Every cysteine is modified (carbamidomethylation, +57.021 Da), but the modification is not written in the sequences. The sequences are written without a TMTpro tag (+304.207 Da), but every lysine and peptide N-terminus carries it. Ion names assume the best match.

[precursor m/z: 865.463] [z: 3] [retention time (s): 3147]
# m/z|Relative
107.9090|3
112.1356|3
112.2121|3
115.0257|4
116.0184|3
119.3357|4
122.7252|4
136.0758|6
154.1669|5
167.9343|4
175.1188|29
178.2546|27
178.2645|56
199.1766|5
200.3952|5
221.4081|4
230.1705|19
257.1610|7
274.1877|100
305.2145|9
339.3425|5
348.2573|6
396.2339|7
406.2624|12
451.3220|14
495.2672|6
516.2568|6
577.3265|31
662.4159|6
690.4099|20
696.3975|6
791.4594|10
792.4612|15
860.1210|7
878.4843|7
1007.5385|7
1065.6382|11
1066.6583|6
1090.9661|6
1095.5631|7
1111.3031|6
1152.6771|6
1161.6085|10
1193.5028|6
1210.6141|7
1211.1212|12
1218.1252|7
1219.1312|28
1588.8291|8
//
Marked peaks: 175.1188 = y1 +R, 274.1877 = y2 +V, 1065.6382 = y6, 1152.6771 = y7 +S, 406.2624 = b1 +T, 577.3265 = b3 +GN, 690.4099 = b4 +I, 791.4594 = b5 +T, 878.4843 = b6 +S, 1007.5385 = b7 +E, 257.1610 = y2-NH3, 662.4159 = a4, 792.4612 = int. PFKD, 136.0758 = imm. Y, 305.2145 = tag ion
Putative peptide: TGNITSEGTYNSPFKDVR
Confidence in the match: 99%
Calculated mass: 2593.3633 Da
Intensity explained: 47%
Cleavages seen: 10 of 17
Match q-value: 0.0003
Stretches of unproven order: G2-N3, G8-N11, P13-D16

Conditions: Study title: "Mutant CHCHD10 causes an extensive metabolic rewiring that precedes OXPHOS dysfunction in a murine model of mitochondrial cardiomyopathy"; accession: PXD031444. The sample analysed here came from Mus musculus. Cleaved with trypsin. Instrument: Orbitrap Fusion Lumos (fragmentation by HCD).